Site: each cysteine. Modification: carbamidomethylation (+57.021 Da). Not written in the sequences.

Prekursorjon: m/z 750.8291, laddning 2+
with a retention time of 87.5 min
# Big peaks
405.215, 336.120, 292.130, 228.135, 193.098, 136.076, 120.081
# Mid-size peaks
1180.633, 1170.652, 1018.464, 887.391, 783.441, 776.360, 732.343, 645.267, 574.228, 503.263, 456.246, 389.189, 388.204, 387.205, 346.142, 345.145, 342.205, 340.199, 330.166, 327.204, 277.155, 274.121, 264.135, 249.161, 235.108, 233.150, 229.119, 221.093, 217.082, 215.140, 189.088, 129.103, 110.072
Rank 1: GYDFNQGTDYHAL
Confidence in the match: very high
Modifications: none; Precursor mass error: +7.9 ppm; Cleavages seen: 6 of 12; Taxon: Nematostella vectensis; Specificity: one end was not made by the enzyme; Order taken from the database: G1-Y2, N5-Q6, G7-D9, H11-L13
Peak identities: 136.076: imm(Y), 193.098: a(2), 336.120: b(3), 120.081: imm(F), 776.360: y(7), 221.093: b(2), 217.082: internal TD, 340.199: y(3), 110.072: imm(H), 1018.464: y(9), 887.391: y(8)-NH3, 503.263: y(4), 189.088: internal TD-CO

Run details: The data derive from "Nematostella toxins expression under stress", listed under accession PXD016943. The sample is from Nematostella vectensis. Experimental condition: material: whole polyps (3 females pooled); strain: North Carolina population; treatment: control (20 °C, normal conditions). Enzyme used for proteolysis: trypsin. MS2 spectra: HCD, acquired on Q Exactive.